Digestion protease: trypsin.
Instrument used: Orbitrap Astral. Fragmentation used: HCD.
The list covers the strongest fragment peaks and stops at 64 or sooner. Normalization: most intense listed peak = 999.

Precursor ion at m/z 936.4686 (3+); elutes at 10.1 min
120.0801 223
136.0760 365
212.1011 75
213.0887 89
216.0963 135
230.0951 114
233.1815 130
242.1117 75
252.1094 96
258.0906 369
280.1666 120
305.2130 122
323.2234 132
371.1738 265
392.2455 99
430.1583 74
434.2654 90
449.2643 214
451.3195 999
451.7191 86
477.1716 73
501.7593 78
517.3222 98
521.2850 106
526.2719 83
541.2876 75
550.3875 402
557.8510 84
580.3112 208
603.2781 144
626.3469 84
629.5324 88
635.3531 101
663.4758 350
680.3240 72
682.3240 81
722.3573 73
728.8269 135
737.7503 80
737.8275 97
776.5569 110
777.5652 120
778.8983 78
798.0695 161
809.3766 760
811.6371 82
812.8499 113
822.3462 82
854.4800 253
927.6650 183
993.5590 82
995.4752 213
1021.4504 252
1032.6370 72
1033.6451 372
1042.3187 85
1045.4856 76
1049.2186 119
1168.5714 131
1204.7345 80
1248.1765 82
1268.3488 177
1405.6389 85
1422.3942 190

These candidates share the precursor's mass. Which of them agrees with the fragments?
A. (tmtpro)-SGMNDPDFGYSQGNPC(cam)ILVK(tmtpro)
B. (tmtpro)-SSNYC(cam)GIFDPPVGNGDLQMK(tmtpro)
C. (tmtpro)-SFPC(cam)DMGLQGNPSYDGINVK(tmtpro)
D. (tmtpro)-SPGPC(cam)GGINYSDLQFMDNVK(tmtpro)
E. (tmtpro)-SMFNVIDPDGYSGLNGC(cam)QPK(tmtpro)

Answer: A

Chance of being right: 0.99
Explained peaks: 451.3195 is y1 +K(tmtpro); 550.3875 is y2 +V; 663.4758 is y3 +L; 776.5569 is y4 +I; 1033.6451 is y6 +PC(cam); 517.3222 is y6++; 392.2455 is b1 +(tmtpro)-S; 449.2643 is b2 +G; 580.3112 is b3 +M; 809.3766 is b5 +ND; 1021.4504 is b7 +PD; 212.1011 is NP internal; 213.0887 is DP internal; 216.0963 is SQ internal; 230.0951 is PC(cam)-CO internal; 258.0906 is PC(cam) internal; 371.1738 is PC(cam)I internal; 120.0801 is imm. F; 136.0760 is imm. Y; 305.2130 is tag ion